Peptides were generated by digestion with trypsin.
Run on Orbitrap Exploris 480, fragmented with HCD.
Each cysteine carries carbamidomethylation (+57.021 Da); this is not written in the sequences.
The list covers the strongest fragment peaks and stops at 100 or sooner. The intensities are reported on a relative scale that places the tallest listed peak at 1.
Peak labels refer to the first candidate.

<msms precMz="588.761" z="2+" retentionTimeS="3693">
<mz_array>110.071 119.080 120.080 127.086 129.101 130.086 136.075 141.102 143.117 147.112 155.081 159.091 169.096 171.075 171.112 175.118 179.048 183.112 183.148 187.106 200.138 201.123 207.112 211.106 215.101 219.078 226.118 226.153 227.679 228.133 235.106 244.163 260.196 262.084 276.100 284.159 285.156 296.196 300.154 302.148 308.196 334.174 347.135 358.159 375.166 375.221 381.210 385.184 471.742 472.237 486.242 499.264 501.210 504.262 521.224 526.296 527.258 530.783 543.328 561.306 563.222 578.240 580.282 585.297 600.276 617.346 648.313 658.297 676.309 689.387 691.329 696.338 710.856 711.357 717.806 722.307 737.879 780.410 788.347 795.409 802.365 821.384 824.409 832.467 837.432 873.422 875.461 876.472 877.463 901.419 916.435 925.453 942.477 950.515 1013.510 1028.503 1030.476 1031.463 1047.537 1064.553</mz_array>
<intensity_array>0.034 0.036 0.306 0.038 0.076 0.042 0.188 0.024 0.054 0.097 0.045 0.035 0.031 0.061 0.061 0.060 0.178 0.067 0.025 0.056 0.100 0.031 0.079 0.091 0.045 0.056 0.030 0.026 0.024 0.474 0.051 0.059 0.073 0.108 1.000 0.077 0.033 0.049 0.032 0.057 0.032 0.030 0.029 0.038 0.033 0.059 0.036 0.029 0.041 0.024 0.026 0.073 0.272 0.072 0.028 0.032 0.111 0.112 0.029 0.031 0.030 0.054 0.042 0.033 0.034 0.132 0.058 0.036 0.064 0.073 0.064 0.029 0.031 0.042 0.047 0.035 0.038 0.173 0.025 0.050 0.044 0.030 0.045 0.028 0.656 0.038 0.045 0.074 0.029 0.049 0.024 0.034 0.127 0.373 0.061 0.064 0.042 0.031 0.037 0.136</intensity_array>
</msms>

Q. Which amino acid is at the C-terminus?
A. Cysteine, symbol C.

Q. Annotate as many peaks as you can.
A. y1 = 179.048 | y2 = 276.100 | y3 = 347.135 | y5 = 501.210 | b2 = 262.084 | b3 = 375.166 | b6 = 676.309 | b9 = 901.419 | b6-H2O = 658.297 | a6 = 648.313 | a9 = 873.422 | int. PGA = 226.118 | int. PGF = 302.148 | int. PGFPGA = 527.258 | imm(F) = 120.080

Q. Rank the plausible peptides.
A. TCLPGFPGAPC
Confidence: confident, 99%

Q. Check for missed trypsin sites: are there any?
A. No site was missed.

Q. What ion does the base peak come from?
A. For m/z 276.100, the assignment is y2: the last 2 residues (PC), charge 1+.